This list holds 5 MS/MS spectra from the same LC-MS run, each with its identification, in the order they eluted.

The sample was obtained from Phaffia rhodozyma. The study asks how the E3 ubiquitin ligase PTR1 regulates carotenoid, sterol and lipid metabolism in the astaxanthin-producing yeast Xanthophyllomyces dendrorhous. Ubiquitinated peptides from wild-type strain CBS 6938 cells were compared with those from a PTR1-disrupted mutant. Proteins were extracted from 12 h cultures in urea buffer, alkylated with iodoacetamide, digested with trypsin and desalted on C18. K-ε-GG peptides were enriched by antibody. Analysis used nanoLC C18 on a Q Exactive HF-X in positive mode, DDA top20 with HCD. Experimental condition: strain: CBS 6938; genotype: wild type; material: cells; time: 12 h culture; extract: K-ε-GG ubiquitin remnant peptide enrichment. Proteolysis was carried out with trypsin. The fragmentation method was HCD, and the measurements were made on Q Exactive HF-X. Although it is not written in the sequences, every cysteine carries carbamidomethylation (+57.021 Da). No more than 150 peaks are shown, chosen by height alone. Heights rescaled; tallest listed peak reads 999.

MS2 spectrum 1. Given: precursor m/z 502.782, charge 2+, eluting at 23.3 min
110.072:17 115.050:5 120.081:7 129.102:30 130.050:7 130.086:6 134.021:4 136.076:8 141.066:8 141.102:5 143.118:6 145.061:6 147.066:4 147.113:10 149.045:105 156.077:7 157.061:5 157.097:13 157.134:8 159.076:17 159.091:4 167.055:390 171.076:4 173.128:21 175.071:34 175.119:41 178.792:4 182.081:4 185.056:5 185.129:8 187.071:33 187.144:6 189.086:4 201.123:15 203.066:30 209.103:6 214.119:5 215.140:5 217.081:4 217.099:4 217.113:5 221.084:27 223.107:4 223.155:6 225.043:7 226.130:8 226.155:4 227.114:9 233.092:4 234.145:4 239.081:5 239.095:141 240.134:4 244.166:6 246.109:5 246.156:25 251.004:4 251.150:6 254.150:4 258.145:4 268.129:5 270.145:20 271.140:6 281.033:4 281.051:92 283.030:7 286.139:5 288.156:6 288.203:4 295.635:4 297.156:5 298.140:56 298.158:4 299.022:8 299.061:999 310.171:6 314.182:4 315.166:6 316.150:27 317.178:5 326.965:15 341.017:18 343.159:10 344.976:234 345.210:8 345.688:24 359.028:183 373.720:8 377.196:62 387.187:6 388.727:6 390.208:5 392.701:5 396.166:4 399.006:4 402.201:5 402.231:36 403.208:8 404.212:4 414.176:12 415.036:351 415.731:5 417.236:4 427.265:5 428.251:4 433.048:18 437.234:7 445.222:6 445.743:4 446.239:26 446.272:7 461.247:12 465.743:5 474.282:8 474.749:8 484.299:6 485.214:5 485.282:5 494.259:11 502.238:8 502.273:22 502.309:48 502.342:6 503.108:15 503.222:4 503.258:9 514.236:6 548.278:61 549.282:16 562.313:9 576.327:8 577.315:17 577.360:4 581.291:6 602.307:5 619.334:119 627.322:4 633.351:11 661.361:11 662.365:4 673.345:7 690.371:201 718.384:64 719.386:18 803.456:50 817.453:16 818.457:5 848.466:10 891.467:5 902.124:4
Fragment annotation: 147.113: y1; 446.272: y3; 577.315: y4; 848.466: y7; 157.097: b2; 214.119: b3; 315.166: b4; 428.251: b5; 130.086: y1-NH3; 415.731: y7-H2O^2; 297.156: b4-H2O; 129.102: a2; 494.259: prec-NH3^2
Match: GVGTIMGK(gg)K 85% / other 15%

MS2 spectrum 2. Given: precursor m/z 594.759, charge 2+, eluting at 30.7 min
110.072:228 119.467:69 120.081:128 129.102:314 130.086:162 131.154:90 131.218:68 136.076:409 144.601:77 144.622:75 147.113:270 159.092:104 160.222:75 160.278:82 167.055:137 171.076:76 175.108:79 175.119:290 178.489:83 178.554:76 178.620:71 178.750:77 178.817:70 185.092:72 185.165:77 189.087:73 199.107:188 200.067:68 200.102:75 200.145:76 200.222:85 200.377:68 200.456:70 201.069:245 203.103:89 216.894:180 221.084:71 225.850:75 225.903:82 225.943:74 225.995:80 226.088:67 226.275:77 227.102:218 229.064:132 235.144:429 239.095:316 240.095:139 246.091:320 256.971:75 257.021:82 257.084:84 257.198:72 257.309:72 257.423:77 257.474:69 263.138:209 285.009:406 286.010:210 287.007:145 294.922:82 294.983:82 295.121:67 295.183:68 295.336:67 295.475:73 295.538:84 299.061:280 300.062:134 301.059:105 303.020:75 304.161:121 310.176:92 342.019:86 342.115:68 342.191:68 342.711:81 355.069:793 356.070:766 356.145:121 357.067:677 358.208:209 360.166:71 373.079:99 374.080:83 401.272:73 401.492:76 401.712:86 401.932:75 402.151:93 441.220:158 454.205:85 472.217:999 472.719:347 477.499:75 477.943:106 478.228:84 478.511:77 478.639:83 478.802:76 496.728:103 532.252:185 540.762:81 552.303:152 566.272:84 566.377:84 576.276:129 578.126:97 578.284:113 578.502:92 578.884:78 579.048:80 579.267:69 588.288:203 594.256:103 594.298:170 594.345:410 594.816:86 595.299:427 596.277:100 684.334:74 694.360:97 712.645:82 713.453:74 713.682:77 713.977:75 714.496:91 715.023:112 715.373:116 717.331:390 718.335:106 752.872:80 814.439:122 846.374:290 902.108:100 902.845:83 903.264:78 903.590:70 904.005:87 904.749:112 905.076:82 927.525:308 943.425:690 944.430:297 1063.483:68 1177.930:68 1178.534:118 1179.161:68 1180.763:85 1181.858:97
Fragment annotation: 175.119: y1; 304.161: y2; 441.220: y3; 588.288: y4; 717.331: y5; 846.374: y6; 943.425: y7; 472.217: y7^2; 246.091: b2; 229.064: b2-NH3; 356.145: int PEE; 110.072: immonium H; 120.081: immonium F; 472.719: y7^2 M+1; 718.335: y5 M+1; 944.430: y7 M+1
Match: MNPEEFHER 99%

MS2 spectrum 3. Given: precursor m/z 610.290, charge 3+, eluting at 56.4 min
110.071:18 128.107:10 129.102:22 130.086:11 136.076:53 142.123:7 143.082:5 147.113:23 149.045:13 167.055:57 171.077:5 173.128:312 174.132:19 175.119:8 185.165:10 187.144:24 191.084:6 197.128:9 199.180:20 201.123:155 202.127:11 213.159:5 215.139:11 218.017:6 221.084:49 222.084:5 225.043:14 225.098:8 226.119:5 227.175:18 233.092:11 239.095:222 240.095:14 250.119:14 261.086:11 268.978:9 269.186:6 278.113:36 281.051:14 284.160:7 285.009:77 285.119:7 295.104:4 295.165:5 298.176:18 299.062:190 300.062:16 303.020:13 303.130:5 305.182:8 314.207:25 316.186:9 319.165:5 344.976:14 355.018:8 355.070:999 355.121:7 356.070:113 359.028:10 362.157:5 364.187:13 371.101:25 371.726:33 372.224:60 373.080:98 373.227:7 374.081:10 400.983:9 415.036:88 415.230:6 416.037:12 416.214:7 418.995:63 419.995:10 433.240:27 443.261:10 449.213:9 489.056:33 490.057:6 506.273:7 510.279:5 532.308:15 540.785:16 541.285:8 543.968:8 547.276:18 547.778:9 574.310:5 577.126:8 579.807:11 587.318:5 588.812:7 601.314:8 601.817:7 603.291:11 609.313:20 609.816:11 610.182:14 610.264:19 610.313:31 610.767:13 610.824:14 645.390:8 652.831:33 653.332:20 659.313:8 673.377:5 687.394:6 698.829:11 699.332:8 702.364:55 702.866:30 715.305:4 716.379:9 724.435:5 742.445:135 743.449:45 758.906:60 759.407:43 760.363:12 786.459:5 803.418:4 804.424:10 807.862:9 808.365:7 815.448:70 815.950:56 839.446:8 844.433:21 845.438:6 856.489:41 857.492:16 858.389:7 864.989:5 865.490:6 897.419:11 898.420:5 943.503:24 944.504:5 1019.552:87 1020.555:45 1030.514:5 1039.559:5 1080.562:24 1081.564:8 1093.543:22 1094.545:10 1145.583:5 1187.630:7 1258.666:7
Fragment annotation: 175.119: y1; 659.313: y5; 760.363: y6; 897.419: y7; 449.213: y7^2; 1093.543: y9; 547.276: y9^2; 698.829: y12^2; 807.862: y14^2; 858.389: y15^2; 215.139: b2; 197.128: b2-H2O; 284.160: b3-H2O; 187.144: a2; 110.071: immonium H; 136.076: immonium Y; 547.778: y9^2 M+1; 699.332: y12^2 M+1; 808.365: y14^2 M+1; 898.420: y7 M+1; 1094.545: y9 M+1
Match: ITSMSSEPVHTFSYSR 90%

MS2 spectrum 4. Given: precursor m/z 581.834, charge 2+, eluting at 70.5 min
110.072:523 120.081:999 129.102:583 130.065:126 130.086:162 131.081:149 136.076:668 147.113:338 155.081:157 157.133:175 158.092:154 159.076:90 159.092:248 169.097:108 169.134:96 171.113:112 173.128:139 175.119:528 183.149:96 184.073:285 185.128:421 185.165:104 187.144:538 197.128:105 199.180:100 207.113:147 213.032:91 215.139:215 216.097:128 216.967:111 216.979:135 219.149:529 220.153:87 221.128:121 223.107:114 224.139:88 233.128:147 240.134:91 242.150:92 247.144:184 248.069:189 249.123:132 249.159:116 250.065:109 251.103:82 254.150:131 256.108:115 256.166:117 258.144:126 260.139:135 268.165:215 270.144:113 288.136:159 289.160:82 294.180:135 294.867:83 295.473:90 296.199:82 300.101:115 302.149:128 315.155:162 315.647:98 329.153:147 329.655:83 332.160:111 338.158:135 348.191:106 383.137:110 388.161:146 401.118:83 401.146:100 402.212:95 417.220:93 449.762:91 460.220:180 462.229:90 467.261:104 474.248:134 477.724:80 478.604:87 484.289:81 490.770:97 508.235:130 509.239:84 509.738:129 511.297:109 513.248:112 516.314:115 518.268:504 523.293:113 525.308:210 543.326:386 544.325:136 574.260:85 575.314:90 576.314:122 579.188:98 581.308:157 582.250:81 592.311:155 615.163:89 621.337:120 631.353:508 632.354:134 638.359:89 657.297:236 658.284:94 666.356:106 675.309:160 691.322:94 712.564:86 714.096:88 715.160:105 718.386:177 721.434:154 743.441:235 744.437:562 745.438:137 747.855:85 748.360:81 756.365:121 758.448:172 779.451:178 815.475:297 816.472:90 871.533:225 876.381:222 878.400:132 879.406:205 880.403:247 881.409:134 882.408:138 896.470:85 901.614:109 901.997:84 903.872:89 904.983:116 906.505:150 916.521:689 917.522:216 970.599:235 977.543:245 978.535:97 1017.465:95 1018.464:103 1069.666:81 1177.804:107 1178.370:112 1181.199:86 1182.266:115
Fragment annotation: 175.119: y1; 289.160: y2; 417.220: y3; 518.268: y4; 631.353: y5; 744.437: y6; 815.475: y7; 916.521: y8; 247.144: b2; 348.191: b3; 158.092: y1-NH3; 449.762: y8-H2O^2; 523.293: y9-H2O^2; 219.149: a2; 120.081: immonium F; 220.153: a2 M+1; 632.354: y5 M+1; 745.438: y6 M+1; 816.472: y7 M+1; 917.522: y8 M+1
Match: VFTALLTQNR 99%

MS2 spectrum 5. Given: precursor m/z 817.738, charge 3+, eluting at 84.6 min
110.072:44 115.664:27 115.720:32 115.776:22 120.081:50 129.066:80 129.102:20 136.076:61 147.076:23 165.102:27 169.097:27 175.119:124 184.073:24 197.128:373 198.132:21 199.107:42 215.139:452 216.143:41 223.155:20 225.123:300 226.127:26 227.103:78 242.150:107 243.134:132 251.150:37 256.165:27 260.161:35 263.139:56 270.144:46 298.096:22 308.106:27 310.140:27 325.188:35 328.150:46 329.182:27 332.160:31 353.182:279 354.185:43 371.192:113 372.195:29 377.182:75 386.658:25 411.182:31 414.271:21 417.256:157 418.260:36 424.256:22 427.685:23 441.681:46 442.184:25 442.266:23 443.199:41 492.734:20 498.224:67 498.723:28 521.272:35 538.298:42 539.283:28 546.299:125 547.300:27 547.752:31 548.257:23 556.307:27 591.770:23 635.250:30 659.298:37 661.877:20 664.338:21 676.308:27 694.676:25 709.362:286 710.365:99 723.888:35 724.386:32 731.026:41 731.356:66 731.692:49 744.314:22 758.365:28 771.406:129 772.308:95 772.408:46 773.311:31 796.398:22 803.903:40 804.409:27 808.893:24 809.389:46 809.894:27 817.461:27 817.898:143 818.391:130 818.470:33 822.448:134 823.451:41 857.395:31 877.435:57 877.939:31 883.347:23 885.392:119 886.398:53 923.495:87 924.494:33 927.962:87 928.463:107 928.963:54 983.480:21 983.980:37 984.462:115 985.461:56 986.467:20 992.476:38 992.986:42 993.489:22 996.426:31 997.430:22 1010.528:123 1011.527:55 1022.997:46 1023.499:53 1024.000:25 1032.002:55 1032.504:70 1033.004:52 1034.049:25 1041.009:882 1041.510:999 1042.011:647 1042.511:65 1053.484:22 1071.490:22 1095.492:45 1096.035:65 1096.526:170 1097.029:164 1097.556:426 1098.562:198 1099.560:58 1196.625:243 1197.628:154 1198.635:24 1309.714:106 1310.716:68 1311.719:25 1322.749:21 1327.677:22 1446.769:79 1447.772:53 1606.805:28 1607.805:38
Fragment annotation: 175.119: y1; 417.256: y2; 546.299: y3; 709.362: y4; 822.448: y5; 923.495: y6; 1010.528: y7; 1097.556: y8; 1196.625: y9; 1309.714: y10; 1446.769: y11; 723.888: y11^2; 1606.805: y12; 803.903: y12^2; 877.435: y13^2; 927.962: y14^2; 992.476: y15^2; 1041.009: y16^2; 243.134: b2; 371.192: b3; 983.480: y15-H2O^2; 1032.002: y16-H2O^2; 1096.035: y17-H2O^2; 1096.526: y17-NH3^2; 225.123: b2-H2O; 353.182: b3-H2O; 215.139: a2; 199.107: int PE-CO; 223.155: int HL-CO; 227.103: int PE; 242.150: int IQ; 251.150: int HL; 298.096: int CH; 308.106: int FC; 310.140: int PET-H2O; 328.150: int PET; 411.182: int CHL; 635.250: int PETFC; 772.308: int PETFCH; 110.072: immonium H; 120.081: immonium F; 136.076: immonium Y; 216.143: a2 M+1; 226.127: b2-H2O M+1; 354.185: b3-H2O M+1; 372.195: b3 M+1; 418.260: y2 M+1; 547.300: y3 M+1; 710.365: y4 M+1; 724.386: y11^2 M+1; 773.311: int PETFCH M+1; 804.409: y12^2 M+1; 823.451: y5 M+1; 877.939: y13^2 M+1; 924.494: y6 M+1; 928.463: y14^2 M+1; 928.963: y14^2 M+2; 983.980: y15-H2O^2 M+1; 992.986: y15^2 M+1; 993.489: y15^2 M+2; 1011.527: y7 M+1; 1032.504: y16-H2O^2 M+1; 1033.004: y16-H2O^2 M+2; 1041.510: y16^2 M+1; 1042.011: y16^2 M+2; 1042.511: y16^2 M+3; 1097.029: y17-NH3^2 M+1; 1098.562: y8 M+1; 1099.560: y8 M+2; 1197.628: y9 M+1; 1198.635: y9 M+2; 1310.716: y10 M+1; 1311.719: y10 M+2; 1447.772: y11 M+1; 1607.805: y12 M+1
Match: EIQPETFCHLVSSTLYEK(gg)R 99%